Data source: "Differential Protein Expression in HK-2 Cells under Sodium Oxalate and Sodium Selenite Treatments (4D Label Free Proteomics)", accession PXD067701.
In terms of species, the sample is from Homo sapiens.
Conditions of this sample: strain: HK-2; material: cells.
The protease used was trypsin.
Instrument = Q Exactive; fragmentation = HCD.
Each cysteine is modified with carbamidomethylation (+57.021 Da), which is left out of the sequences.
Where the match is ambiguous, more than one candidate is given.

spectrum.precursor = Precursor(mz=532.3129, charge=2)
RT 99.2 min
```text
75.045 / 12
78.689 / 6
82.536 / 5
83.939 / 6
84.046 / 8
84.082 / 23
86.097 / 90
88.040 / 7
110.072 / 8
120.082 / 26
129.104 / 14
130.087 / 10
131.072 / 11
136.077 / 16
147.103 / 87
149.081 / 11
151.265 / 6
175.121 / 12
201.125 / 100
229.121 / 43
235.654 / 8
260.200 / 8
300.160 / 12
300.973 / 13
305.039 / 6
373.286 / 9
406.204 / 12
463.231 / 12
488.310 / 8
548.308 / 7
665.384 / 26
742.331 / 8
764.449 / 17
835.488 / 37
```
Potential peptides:
* DLAVYELLK (0.75)
Precursor neutral mass: 1062.611 Da
Ions assigned: 84.046 imm. E-H2O, 84.082 imm. K-NH3, 86.097 imm. L/I, 88.040 a1+, 129.104 y1-H2O+, 130.087 y1-NH3+, 136.077 imm. Y, 201.125 a2+, 229.121 b2+, 260.200 y2+, 300.160 b3+, 373.286 y3+, 406.204 int. YEL